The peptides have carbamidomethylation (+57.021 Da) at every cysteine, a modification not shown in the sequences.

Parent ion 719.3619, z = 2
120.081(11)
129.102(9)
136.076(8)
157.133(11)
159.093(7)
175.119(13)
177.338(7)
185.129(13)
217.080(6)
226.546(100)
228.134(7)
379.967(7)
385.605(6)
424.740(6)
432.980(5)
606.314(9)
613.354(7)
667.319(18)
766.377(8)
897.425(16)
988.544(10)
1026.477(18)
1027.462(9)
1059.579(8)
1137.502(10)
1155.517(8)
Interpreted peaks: 175.12 -> y1+ +R, 667.32 -> y6+, 766.38 -> y7+ +V, 897.43 -> y8+ +M, 1026.48 -> y9+ +E, 185.13 -> b2+ +AL, 1137.50 -> y10-NH3+, 157.13 -> a2+, 120.08 -> immonium F
Top hit: ALVQEMVGNFSSR (prob. 99%)
PTMs: none
Elemental formula: C61H100N18O20S
Calculated mass: 1436.7082 Da
Error: +0.7 ppm
Intensity explained: 35%
Bonds covered: 6 of 12
Neutral mass: 1436.709 Da

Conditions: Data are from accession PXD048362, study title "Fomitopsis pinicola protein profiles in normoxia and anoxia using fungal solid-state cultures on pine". Sample origin: Fomitopsis pinicola. The protease here was trypsin. Analysis was carried out on Orbitrap Exploris 480.